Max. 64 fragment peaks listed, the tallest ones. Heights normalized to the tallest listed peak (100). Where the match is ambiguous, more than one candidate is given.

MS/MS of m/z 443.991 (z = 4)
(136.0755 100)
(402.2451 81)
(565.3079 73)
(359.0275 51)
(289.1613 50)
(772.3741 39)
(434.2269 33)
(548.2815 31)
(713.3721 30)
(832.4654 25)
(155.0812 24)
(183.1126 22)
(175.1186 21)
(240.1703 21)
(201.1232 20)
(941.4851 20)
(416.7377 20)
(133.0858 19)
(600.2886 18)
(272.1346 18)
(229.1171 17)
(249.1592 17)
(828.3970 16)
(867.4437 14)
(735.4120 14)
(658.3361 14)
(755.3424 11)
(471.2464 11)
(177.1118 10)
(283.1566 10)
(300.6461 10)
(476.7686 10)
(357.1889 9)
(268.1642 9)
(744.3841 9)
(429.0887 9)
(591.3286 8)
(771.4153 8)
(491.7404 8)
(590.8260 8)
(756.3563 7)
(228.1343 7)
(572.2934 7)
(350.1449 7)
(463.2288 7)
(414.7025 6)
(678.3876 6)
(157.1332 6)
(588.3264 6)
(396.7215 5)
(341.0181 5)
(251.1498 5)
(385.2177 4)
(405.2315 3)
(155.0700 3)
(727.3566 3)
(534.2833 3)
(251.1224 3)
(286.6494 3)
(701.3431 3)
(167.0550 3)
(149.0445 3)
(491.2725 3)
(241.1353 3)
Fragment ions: 136.0755 is imm Y | 155.0812 is internal PG | 175.1186 is y1 | 201.1232 is a2 | 228.1343 is internal IN | 229.1171 is b2 | 251.1498 is internal HI | 268.1642 is internal LPG | 272.1346 is y2-NH3 | 283.1566 is y4²⁺ | 289.1613 is y2 | 350.1449 is internal PDH | 385.2177 is y3-NH3 | 402.2451 is y3 | 414.7025 is b7²⁺ | 416.7377 is y7²⁺ | 463.2288 is internal PDHI | 471.2464 is b8²⁺ | 548.2815 is b10²⁺ | 565.3079 is y4 | 600.2886 is internal PDHIH | 678.3876 is y5 | 713.3721 is internal PDHIHL | 735.4120 is y6 | 828.3970 is b7 | 832.4654 is y7 | 941.4851 is b8
Hits:
1. LDPDHIHLPGIYINR (confidence 99%)
Mods: none
Formula: C81H125N23O22
Cleavages seen: 9 of 14
From protein: Succinyl-CoA:3-ketoacid-coenzyme A transferase (NEZAVI_LOCUS5317, A0A9P0EEG2)
Residues: 268-282
Species: Nezara viridula
Measured neutral mass: 1771.935 Da
Order not fixed by the main ion series: L1-D2, P3-H7

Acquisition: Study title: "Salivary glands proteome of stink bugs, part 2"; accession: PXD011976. Material from Nezara viridula was analysed. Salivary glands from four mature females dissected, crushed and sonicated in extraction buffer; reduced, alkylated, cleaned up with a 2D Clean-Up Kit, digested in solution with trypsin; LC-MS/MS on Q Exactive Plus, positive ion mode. Experimental condition: material: salivary glands; sex and stage: mature female; extract: soluble protein extract, trypsin digest. Peptides were produced with trypsin as the protease. Instrument: Q Exactive Plus.